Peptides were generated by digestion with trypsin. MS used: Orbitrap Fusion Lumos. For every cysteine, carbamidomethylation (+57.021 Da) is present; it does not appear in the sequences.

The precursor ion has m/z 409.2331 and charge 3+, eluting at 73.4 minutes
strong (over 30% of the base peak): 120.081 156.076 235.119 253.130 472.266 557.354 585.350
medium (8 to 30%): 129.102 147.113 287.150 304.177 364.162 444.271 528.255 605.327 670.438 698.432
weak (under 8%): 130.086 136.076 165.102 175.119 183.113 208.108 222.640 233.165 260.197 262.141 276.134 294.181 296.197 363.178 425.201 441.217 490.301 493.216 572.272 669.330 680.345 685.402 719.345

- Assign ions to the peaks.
  120.081 = F immonium, 156.076 = y1, 235.119 = y2-18, 253.130 = y2, 276.134 = int(FQ), 287.150 = b2-17, 304.177 = b2, 363.178 = y3-18, 364.162 = y3-17, 444.271 = a4, 472.266 = b4, 528.255 = y4, 557.354 = a5, 585.350 = b5, 670.438 = a6, 698.432 = b6

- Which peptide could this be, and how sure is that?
  FRPALIFQPH
ID confidence: confident, 99%

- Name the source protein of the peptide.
  (S)-3-amino-2-methylpropionate transaminase (g.39442, A0A1B6FKA1, Cuerna arida), residues 472 to 481.

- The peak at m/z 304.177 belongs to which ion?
  m/z 304.177 is identified as b2, representing the first 2 residues (FR), charge 1+.

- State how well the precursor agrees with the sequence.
  The error is +0.6 ppm relative to the theoretical m/z of 409.2329.